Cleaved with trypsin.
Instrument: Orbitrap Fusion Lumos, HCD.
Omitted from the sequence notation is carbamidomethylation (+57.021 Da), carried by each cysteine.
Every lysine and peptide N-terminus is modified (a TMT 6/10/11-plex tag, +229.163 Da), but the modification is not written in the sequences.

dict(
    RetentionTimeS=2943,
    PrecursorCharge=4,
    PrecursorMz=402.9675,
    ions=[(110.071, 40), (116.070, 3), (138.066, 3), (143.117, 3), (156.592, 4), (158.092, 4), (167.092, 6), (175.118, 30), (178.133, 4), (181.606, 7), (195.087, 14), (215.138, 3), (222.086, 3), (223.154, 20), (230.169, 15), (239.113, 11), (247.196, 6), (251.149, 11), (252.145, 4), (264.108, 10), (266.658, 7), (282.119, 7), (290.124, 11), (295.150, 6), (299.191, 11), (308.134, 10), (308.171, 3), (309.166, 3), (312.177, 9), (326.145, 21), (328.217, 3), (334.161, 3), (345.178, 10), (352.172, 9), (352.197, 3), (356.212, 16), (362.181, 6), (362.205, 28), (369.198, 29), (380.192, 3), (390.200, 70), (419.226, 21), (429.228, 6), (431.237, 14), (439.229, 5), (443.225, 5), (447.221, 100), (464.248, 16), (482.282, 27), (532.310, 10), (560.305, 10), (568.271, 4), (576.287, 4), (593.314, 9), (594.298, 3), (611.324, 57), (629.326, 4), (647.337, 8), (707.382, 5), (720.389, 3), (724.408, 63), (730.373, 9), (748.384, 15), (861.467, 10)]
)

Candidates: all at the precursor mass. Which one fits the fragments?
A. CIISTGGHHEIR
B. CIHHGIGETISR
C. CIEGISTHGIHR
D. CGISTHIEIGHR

D

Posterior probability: 0.99
Matched peaks: immonium H 110.071, y(2)++ 156.592, y(1)-NH3 158.092, int GH-CO 167.092, y(1) 175.118, int GH 195.087, int HI-CO 223.154, intact tag 230.169, int TH 239.113, int HI 251.149, y(2)-NH3 295.150, int STH-H2O 308.134, int IGH 308.171, y(2) 312.177, int STH 326.145, y(3)-NH3 352.172, int THI 352.197, int HIE-H2O 362.181, a(1) 362.205, y(3) 369.198, int HIE 380.192, b(1) 390.200, a(2) 419.226, y(7)++ 431.237, int ISTH 439.229, b(6)++ 443.225, b(2) 447.221, y(4) 482.282, a(3) 532.310, b(3) 560.305, y(5)-H2O 593.314, y(5)-NH3 594.298, y(5) 611.324, b(4)-H2O 629.326, b(4) 647.337, y(6)-NH3 707.382, a(5) 720.389, y(6) 724.408, b(5)-H2O 730.373, b(5) 748.384, y(7) 861.467